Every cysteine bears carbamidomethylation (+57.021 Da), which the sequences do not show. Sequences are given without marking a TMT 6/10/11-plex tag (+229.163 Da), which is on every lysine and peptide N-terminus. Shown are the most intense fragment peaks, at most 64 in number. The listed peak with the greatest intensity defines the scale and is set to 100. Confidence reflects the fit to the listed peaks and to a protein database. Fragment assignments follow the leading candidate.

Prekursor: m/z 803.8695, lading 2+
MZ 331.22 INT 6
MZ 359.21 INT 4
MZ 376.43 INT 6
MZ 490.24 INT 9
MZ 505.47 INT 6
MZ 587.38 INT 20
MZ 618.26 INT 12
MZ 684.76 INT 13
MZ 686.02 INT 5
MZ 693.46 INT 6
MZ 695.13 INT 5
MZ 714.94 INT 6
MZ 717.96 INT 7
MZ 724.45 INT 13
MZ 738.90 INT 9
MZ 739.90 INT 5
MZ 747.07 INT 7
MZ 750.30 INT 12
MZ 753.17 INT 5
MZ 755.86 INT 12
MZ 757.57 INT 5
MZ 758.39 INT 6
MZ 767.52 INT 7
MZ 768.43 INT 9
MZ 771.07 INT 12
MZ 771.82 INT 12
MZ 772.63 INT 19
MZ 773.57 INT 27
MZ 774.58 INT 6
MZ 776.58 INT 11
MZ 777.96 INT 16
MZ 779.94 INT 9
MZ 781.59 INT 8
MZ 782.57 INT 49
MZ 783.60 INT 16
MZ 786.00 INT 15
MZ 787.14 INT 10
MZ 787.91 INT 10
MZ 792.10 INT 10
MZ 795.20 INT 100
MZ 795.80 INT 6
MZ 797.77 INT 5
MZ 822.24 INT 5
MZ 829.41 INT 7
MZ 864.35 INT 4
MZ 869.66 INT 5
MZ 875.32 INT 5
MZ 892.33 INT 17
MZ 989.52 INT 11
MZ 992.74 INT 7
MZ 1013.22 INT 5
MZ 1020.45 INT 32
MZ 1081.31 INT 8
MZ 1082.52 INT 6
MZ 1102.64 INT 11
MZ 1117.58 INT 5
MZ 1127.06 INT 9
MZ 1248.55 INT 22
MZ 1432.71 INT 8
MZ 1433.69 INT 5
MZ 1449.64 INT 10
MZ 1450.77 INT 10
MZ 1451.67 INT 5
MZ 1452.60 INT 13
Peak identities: 587.38: y4, 829.41: y6 +NQ, 989.52: y7 +C, 1248.55: y9 +MQ, 359.21: b1 +E, 618.26: b3 +MQ, 892.33: b5 +CN, 1020.45: b6 +Q, 1432.71: b9 +PWE, 875.32: b5-NH3, 331.22: a1, 750.30: a4, 864.35: a5, 490.24: y3 or b2, 795.20: p-H2O(2+), 1433.69: b9 iso1
What it could be:
1. EMQCNQPWER (high)
Modified residues: only the fixed ones
Mass error: +0.8 ppm
Matched intensity: 37%
Cleavages seen: 6 of 9
Organism: Mus musculus
Observed mass: 1605.724 Da
Residues the ladder does not order: M2-Q3, P7-E9

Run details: Taxonomy: Mus musculus. Sample details: strain: NIH3T3; material: cell lysate; extract: biotinylated 20(S)-hydroxycholesterol probe pulldown; method: TMT6plex labelling, real-time search. Proteolysis was carried out with trypsin. Fragmented using CID. Fragments were measured at unit resolution, so match them within 0.5 m/z.